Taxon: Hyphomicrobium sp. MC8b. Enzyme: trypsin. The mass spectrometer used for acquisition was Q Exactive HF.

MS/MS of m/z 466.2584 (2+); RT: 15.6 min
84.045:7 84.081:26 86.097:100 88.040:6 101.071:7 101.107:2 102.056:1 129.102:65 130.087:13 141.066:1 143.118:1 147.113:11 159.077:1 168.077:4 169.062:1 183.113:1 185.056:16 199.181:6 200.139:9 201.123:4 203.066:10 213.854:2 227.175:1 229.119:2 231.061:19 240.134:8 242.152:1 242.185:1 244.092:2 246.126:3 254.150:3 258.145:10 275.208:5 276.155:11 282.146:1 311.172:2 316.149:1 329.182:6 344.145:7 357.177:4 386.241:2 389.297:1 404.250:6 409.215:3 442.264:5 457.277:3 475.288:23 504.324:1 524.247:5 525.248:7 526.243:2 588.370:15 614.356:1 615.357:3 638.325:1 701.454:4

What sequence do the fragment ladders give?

The precursor at m/z 466.2584 with charge 2+ has a neutral mass of 930.502 Da.

Series: y; read from: C-terminus; start: water plus a proton (19.018):
y1 147.113: +128.095 = K
y2 276.155: +129.042 = E
y3 404.250: +128.095 = K
y4 475.288: +71.038 = A
y5 588.370: +113.082 = L/I
y6 701.454: +113.084 = L/I
Step from the last y ion to MH+: 230.06 = a mass that would fit D + D

The b-ion series, read from the N-terminus, with a start of 1.007 (one proton):
b2 231.061: +230.054 = a mass that would fit D + D
b3 344.145: +113.084 = L/I

Reading, N- to C-terminus: [230.054]LLAKEK (unresolved stretches are given as masses). Mass does not tell L from I, so L stands for either.

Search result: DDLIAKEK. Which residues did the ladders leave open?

DD weighs 230.054, for the gap of 230.054.
Whole peptide: calculated 930.502 Da, measured 930.502.

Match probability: 99%
Ions assigned:
- Imm-L/I, 86.097
- y1-H2O, 129.102
- Imm-K-NH3, 84.081
- y4, 475.288
- b2, 231.061
- y5, 588.370
- y1-NH3, 130.087
- y2, 276.155
- y1, 147.113
- a2, 203.066
- y2-H2O, 258.145
- int. AK, 200.139
- Imm-E-H2O, 84.045
- b3, 344.145
- int. LI-CO, 199.181
- y3, 404.250
- a1, 88.040
- int. AKE, 329.182
- int. IAKE, 442.264
- int. DL-CO, 201.123
- y6, 701.454
- y4-H2O, 457.277
- y3-H2O, 386.241
- int. AKE-H2O, 311.172
- Imm-K, 101.107
- int. DL, 229.119
- a3, 316.149
- Imm-E, 102.056
- int. LI, 227.175